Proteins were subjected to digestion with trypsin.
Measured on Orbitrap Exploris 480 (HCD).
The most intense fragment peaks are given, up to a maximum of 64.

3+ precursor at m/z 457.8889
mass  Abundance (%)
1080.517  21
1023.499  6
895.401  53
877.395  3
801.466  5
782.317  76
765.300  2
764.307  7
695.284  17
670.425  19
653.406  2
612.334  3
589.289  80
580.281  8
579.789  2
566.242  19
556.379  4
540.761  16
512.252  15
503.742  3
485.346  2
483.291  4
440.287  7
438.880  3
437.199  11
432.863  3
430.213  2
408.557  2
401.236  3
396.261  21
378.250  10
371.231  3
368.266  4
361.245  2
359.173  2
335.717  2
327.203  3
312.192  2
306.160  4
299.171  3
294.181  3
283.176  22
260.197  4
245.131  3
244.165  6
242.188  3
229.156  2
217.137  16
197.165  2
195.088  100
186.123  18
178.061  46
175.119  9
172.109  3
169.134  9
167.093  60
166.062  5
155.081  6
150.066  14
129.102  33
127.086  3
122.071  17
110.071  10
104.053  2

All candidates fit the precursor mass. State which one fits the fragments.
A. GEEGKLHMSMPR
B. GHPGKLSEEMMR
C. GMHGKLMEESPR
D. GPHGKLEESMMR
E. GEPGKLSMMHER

It's B: GHPGKLSEEMMR. The b and y ion matches total 1 for A, 13 for B, 1 for C, 10 for D and 1 for E.

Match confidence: almost certain
Fragment ions:
immonium M	104.053
immonium H	110.071
internal PG-CO	127.086
internal PG	155.081
a2	167.093
y1	175.119
internal GK	186.123
b2	195.088
internal KL	242.188
internal PGK	283.176
y2	306.160
internal PGKL	396.261
y3	437.199
y11+++	438.880
internal PGKLS	483.291
y8-NH3++	503.742
y8++	512.252
y9++	540.761
y4	566.242
y10-H2O++	580.281
y10++	589.289
internal PGKLSE	612.334
y5	695.284
y6-H2O	764.307
y6	782.317
y7-H2O	877.395
y7	895.401
y8	1023.499
y9	1080.517
Likely co-fragmented peptide: LMNALKPK (2+, m/z 457.78): y2 244.165, b2 245.131, b3 359.173, b4 430.213, y4 485.346, y5 556.379, y6 670.425, y7 801.466